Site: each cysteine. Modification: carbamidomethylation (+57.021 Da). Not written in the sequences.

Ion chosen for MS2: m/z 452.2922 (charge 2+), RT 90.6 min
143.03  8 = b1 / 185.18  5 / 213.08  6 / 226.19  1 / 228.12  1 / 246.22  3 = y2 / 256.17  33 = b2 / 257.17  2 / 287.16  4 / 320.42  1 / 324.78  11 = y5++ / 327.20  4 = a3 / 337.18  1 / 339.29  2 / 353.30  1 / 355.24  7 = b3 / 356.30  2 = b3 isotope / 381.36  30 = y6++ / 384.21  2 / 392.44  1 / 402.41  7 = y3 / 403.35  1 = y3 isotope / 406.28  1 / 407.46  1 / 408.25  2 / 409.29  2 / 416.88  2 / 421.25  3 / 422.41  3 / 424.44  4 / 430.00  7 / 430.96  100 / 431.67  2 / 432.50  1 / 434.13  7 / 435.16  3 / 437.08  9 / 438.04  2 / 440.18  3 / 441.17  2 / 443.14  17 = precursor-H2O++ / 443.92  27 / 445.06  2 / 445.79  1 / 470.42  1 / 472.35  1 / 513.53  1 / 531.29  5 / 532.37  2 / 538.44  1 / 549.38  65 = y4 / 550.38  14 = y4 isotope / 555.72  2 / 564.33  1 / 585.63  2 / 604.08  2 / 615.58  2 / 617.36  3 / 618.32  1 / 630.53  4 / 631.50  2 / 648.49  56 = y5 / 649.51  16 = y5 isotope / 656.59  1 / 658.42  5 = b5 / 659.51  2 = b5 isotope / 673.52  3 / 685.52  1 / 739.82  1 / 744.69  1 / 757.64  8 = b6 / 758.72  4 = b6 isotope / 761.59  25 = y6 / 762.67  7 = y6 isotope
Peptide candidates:
1. (+43.01)-VLVFRVK [medium, 80%]

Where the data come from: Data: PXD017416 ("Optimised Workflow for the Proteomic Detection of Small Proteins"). The sample was obtained from Bacillus subtilis subsp. subtilis str. 168. Sample details: strain: 168 trp+; material: cells; extract: Lys-C digest; method: LTQ Orbitrap Elite, CID. These are CID spectra. Expect fragment mass errors of up to 0.5 m/z.